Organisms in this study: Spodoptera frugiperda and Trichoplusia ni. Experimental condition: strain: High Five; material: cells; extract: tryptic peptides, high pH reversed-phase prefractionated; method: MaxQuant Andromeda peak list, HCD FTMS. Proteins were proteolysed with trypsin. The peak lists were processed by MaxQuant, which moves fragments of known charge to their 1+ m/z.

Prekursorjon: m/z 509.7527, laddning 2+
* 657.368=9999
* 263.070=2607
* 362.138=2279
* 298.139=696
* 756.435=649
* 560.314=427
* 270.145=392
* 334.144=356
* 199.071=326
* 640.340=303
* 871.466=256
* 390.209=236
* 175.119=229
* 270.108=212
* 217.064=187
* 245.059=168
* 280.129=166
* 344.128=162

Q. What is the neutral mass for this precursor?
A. By the relation M = (m/z − 1.00728) × 2, M is 1017.491 Da.

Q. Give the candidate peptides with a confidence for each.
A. M[+15.9949]DVPGLSQR (high)

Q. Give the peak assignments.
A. 175.119 [y1]; 199.071 [b2-CH4SO]; 245.059 [b2-H2O]; 263.070 [b2]; 298.139 [b3-CH4SO]; 334.144 [a3]; 344.128 [b3-H2O]; 362.138 [b3]; 390.209 [y3]; 560.314 [y5]; 640.340 [y6-NH3]; 657.368 [y6]; 756.435 [y7]; 871.466 [y8]

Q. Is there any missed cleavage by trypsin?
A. Zero missed sites.

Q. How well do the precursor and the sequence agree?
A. The calculated m/z equals 509.7529; accordingly, the error equals -0.5 ppm.

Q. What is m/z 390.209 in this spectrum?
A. That peak, m/z 390.209, is y3: the last 3 residues (SQR), charge 1+.

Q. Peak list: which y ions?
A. y1, y3, y5, y6, y7 and y8.